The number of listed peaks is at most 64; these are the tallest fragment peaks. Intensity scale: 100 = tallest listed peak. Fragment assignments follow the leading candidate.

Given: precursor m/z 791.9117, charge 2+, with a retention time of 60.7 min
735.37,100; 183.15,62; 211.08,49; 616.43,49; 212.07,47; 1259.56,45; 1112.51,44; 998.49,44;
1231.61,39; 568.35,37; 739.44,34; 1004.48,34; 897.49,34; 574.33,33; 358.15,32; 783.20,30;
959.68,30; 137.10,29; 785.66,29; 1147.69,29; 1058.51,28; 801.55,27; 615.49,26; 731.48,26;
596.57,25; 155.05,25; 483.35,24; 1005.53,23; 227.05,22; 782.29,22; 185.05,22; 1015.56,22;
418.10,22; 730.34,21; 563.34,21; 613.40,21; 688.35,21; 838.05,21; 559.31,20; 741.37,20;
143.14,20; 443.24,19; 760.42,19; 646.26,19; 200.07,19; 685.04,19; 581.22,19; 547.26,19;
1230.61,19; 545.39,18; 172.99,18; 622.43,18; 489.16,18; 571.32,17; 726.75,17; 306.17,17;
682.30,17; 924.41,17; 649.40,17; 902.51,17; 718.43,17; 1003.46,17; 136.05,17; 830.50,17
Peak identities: y1 +K[+8.0142] at 155.05, y5 at 568.35, y7 +VD at 782.29, y8 +D at 897.49, y9 +T at 998.49, y10 +N at 1112.51, y11 +F at 1259.56, y13^2 +PL at 735.37, b2 +IP at 211.08, b7 at 801.55, b9 +VD at 1015.56, y1-H2O at 137.10, b3-H2O at 306.17, a2 at 183.15, a4 at 443.24, parent-H2O^2 at 783.20
Call: IPLFNTDVDNLEGK[+8.0142], high, 99%
Modifications: a heavy SILAC label on K14 | Mass error: -2.6 ppm | Intensity explained: 35% | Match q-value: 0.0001 | Protein: Pseudouridylate synthase 7 homolog (PUS7, Q96PZ0) | Position in protein: 596-609 | Protein's organism: Homo sapiens

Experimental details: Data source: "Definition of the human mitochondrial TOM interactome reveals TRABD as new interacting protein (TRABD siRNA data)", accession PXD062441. Organism of origin: Homo sapiens. The study maps the human mitochondrial TOM complex interactome and identifies TRABD as a new interactor. In this dataset, HEK293 cells were treated with TRABD siRNA or non-targeting siRNA, SILAC labelled, and lysates were mixed to measure the effect of TRABD knockdown on the cellular proteome, in four biological replicates with a label switch. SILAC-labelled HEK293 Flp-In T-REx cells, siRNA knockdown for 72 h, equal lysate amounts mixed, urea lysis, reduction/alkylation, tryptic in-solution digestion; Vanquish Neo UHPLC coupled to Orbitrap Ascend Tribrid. Recorded for this sample: strain: HEK293 Flp-In T-REx; material: whole cell lysate; medium: SILAC DMEM high glucose with 10% dialyzed FBS; time: 72 h after siRNA transfection; silac mix: TRABD siRNA versus non-targeting siRNA. The sample was digested using trypsin. Peptides were fragmented with HCD and the spectra were recorded on Orbitrap Ascend. The fragment scans are low resolution (about ±0.5 m/z).